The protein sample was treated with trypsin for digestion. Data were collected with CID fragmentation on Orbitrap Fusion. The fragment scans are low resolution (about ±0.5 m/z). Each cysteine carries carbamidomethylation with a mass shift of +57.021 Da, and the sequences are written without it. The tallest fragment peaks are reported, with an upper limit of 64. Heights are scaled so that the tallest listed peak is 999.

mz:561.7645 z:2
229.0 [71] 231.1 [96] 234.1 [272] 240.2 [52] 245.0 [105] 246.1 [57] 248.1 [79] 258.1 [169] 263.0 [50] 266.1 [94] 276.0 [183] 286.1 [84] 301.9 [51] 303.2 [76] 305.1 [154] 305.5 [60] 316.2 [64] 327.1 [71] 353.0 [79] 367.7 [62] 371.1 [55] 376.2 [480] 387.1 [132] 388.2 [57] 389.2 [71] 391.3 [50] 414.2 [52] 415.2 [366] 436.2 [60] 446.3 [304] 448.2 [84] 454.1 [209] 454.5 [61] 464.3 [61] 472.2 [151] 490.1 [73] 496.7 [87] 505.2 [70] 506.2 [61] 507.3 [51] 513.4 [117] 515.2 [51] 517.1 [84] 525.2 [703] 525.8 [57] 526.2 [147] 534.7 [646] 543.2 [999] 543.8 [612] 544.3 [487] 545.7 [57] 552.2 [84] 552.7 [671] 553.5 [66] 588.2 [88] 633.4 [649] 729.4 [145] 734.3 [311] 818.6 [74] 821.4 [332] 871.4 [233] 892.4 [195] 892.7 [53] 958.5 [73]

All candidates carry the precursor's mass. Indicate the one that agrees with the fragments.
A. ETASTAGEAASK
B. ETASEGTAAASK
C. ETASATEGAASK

A, i.e. ETASTAGEAASK.

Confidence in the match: very strong, 99%
Ions assigned:
234.1 y2
305.1 y3
376.2 y4
505.2 y5
633.4 y7
734.3 y8
367.7 y8^2
821.4 y9
892.4 y10
231.1 b2
389.2 b4
490.1 b5
371.1 b4-18
472.2 b5-18
543.2 b6-18
871.4 b10-18
958.5 b11-18
552.7 precursor-18^2